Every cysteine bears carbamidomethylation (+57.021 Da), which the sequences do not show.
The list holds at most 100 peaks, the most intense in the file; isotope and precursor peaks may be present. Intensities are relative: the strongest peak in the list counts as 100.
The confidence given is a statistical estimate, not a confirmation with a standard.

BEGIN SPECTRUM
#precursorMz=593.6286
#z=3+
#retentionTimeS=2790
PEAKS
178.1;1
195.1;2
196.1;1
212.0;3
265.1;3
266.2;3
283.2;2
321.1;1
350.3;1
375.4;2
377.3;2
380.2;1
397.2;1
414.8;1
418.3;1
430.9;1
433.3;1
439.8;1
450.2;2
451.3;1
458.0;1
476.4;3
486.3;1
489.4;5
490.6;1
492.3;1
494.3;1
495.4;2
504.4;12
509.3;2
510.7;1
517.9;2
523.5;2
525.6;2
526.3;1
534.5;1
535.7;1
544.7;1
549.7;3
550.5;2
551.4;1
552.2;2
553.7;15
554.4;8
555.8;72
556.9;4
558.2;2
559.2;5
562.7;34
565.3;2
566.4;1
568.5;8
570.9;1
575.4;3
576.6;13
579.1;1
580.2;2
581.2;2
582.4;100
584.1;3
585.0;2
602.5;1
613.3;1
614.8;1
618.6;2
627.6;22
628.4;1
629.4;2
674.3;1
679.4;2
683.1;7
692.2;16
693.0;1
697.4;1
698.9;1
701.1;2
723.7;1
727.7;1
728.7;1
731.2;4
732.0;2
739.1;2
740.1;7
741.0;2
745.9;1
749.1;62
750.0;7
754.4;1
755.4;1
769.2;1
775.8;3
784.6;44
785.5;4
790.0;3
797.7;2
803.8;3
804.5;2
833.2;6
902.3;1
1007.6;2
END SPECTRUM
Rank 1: NPANEFVEEFIGKER
Confidence: very strong, 99%
Modifications: none
Chemical formula: C79H119N21O26
Theoretical neutral mass: 1777.8635 Da
Intensity explained: 46%
Bond coverage: 9 of 14
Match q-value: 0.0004
Protein match: Glycine betaine/carnitine/choline transport ATP-binding protein OpuCA (opuCA, O34992)
Position in protein: 226-240
Species: Bacillus subtilis
Measured neutral mass: 1777.864 Da
Order not fixed by the main ion series: F10-I11, G12-R15
Fragment annotation:
  195.1 b2-NH3
  212.0 b2
  265.1 b3-H2O
  283.2 b3
  375.4 y6 2+
  489.4 y4
  490.6 y4 isotope
  504.4 y8 2+
  553.7 y9 2+
  555.8 y14 3+
  627.6 y10 2+
  692.2 y11 2+
  749.1 y12 2+
  784.6 y13 2+
  833.2 y14 2+

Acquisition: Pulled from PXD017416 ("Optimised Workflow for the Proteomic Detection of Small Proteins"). The sample was sourced from Bacillus subtilis subsp. subtilis str. 168. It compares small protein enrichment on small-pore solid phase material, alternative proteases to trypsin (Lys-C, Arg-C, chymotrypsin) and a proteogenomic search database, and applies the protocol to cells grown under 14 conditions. Sample details: strain: 168 trp+; material: cells (intracellular proteins); extract: Arg-C digest; method: LTQ Orbitrap Elite, CID. Protease: trypsin. The peptide ions were fragmented by CID. Fragment m/z values are accurate only to about 0.5.